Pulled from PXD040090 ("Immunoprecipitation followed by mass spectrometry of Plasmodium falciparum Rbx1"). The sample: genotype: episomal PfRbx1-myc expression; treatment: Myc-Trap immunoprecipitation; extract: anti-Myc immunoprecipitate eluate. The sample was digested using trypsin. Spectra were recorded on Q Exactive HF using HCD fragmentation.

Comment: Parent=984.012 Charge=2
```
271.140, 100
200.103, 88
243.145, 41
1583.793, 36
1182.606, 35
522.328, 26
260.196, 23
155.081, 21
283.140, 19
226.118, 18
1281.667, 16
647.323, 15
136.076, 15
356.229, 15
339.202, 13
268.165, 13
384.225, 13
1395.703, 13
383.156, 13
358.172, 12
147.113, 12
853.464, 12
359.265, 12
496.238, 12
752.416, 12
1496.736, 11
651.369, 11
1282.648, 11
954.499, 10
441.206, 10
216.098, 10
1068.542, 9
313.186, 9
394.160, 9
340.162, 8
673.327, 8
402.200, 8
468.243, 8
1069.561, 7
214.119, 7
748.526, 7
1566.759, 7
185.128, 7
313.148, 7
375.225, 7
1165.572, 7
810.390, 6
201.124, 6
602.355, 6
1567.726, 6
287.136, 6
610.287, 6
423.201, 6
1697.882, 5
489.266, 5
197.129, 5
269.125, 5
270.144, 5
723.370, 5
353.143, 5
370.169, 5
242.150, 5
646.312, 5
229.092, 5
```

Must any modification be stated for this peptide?
No.

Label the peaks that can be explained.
{"136.076": "imm(Y)", "147.113": "y1", "185.128": "AI internal", "200.103": "b3", "201.124": "IS internal", "214.119": "NV internal", "216.098": "TN internal", "229.092": "NN internal", "243.145": "a4", "260.196": "y2", "271.140": "b4", "356.229": "a5", "359.265": "y3", "384.225": "b5", "394.160": "TEY internal", "402.200": "STNV internal", "522.328": "y4", "651.369": "y5", "752.416": "y6", "853.464": "y7", "1165.572": "y10-NH3", "1182.606": "y10", "1281.667": "y11", "1395.703": "y12", "1566.759": "y14-NH3", "1583.793": "y14"}

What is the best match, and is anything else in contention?
GAAAISTNVNNTTTEYVLK
Conf.: 99%

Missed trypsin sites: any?
No, none.

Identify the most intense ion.
m/z 271.140 is identified as b4, representing the first 4 residues (GAAA), charge 1+.

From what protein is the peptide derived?
Zinc finger protein, putative (PF3D7_0906600, Q8I383), residues 334 to 352.